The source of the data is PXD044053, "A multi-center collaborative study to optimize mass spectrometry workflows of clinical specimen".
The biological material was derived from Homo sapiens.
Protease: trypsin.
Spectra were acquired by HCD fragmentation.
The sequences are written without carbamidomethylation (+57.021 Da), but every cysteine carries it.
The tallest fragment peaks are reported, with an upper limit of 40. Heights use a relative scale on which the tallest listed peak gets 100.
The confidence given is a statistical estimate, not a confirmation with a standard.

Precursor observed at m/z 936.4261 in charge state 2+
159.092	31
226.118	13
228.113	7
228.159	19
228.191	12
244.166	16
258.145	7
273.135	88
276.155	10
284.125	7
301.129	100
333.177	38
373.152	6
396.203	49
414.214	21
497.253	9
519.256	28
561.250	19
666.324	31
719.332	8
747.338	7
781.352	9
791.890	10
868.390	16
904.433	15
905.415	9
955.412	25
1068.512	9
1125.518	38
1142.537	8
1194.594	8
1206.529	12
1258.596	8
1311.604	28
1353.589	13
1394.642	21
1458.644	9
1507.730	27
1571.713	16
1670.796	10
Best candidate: HYLM[Oxidation]WGLSSDFWGEK
How sure: firm
Bond coverage: 12 of 14 | From protein: Complement C3 (C3, P01024) | Residues: 1601-1615 | Organism: Homo sapiens | Precursor neutral mass: 1870.838 Da
Fragment matches: imm W 159.092 | y2-H2O 258.145 | a2 273.135 | y2 276.155 | b2 301.129 | y3 333.177 | internal WGE 373.152 | b3-H2O 396.203 | b3 414.214 | b4-CH4SO 497.253 | y4 519.256 | b4 561.250 | y5 666.324 | a5 719.332 | b5 747.338 | y6 781.352 | y7 868.390 | y8 955.412 | y9 1068.512 | y10 1125.518 | b10 1206.529 | y11 1311.604 | b11 1353.589 | y12-CH4SO 1394.642 | y12 1458.644 | y13-CH4SO 1507.730 | y13 1571.713 | y14-CH4SO 1670.796